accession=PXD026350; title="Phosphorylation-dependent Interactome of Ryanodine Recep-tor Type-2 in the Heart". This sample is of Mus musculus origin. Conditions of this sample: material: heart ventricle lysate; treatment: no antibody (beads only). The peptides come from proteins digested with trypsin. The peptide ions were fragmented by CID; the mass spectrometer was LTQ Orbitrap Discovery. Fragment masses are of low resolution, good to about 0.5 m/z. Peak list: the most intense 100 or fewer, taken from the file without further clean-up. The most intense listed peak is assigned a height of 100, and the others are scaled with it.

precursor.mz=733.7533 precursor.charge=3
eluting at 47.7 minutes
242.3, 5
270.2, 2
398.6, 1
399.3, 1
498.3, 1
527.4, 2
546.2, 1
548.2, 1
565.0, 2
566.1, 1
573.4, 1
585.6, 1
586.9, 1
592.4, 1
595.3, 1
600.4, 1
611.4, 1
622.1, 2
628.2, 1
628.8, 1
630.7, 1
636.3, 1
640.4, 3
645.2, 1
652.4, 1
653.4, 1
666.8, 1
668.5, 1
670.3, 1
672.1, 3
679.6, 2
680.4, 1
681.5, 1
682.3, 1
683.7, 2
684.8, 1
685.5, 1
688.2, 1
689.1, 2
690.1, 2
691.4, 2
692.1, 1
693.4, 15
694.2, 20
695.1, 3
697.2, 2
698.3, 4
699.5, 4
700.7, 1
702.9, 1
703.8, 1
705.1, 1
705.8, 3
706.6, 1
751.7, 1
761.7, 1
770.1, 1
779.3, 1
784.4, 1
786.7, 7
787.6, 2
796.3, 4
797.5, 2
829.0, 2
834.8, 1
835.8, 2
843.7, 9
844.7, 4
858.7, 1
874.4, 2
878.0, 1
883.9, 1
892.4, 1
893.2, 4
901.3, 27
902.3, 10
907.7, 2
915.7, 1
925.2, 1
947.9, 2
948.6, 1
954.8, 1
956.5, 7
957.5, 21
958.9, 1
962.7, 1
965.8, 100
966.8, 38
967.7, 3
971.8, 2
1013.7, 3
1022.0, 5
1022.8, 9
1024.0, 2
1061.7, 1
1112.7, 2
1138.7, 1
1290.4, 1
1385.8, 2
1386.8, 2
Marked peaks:
m/z 242.3: a2
m/z 270.2: b2
m/z 691.4: b12(2+)
m/z 693.4: y12(2+)
m/z 698.3: b6-NH3
m/z 786.7: y14(2+)
m/z 796.3: b7-H2O
m/z 843.7: y15(2+)
m/z 901.3: y16(2+)
m/z 956.5: y17-H2O(2+)
m/z 957.5: y17-NH3(2+)
m/z 965.8: y17(2+)
m/z 1022.0: y18(2+)
m/z 1385.8: y12
m/z 1386.8: y12+i
Possible sequences:
1. (cam)-VLEDNSVPQVKDIIFAVKK (65%)
Observed mass: 2198.238 Da